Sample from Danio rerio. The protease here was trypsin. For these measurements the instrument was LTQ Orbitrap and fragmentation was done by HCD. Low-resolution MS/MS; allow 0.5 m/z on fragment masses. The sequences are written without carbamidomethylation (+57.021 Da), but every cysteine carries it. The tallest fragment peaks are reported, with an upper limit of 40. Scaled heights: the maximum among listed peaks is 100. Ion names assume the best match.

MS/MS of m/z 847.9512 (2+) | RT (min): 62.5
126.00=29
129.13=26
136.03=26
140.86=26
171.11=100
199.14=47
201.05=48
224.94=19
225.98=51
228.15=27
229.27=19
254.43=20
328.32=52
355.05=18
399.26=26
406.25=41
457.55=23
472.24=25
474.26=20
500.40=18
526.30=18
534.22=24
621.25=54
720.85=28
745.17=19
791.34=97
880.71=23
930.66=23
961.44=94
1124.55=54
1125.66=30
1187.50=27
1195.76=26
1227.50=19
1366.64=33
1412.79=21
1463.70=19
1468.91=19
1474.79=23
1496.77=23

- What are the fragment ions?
  406.25 → y4
534.22 → y5
621.25 → y6
791.34 → y8
961.44 → y10
1124.55 → y11
1195.76 → y12
1496.77 → y15
199.14 → b2
328.32 → b3
399.26 → b4
500.40 → b5
129.13 → y1-18
171.11 → a2
472.24 → a5
136.03 → imm. Y
1125.66 → y11 13C

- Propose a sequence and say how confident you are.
  VVEATAYGLGISQSATK (very high)

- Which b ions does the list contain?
  b2, b3, b4 and b5.

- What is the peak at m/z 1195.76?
  It is y12 at m/z 1195.76: the last 12 residues (AYGLGISQSATK), charge 1+.

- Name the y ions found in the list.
  y4, y5, y6, y8, y10, y11, y12 and y15.